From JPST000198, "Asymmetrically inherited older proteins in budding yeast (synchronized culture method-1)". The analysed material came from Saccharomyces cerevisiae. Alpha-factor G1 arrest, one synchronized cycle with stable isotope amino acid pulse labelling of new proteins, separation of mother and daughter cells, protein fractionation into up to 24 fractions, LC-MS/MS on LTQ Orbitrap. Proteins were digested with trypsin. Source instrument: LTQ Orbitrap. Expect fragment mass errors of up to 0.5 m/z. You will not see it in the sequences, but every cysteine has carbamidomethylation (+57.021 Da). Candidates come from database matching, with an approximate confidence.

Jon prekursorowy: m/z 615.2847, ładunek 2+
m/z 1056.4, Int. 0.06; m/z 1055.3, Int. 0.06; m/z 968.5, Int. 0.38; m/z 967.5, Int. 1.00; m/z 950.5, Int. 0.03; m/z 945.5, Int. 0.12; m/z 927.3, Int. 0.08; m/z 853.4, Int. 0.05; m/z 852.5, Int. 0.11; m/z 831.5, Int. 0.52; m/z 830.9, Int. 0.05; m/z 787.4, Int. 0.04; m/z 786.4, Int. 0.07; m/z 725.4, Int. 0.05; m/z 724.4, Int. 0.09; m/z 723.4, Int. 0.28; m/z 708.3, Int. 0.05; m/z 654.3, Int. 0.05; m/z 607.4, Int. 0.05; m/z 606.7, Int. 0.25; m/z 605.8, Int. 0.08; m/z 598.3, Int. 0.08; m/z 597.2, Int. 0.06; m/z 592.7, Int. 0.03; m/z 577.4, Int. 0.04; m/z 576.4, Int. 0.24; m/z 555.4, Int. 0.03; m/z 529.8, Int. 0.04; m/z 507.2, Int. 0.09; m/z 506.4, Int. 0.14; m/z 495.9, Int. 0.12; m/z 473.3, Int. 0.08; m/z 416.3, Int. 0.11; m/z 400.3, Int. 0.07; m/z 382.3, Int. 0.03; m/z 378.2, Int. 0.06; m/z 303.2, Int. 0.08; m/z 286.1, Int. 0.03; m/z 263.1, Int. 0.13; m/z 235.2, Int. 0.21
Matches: {"YVDEFCLQR": "99%"}
Mods: only the fixed ones; Elemental formula: C54H80N14O17S; Monoisotopic mass: 1228.5547 Da; Explained intensity: 59%; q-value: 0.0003; Source protein: Uncharacterized protein YOL098C (YOL098C, Q12496); Protein positions: 947-955; Organism: Saccharomyces cerevisiae; Stretches of unproven order: Y1-V2, Q8-R9
Peak identities: a2 235.2, b2 263.1, y2-NH3 286.1, y2 303.2, b3 378.2, y3 416.3, y4 576.4, y4 M+1 577.4, b5 654.3, y5 723.4, y5 M+1 724.4, a6 786.4, y6 852.5, y6 M+1 853.4, b7 927.3, y7-NH3 950.5, y7 967.5, y7 M+1 968.5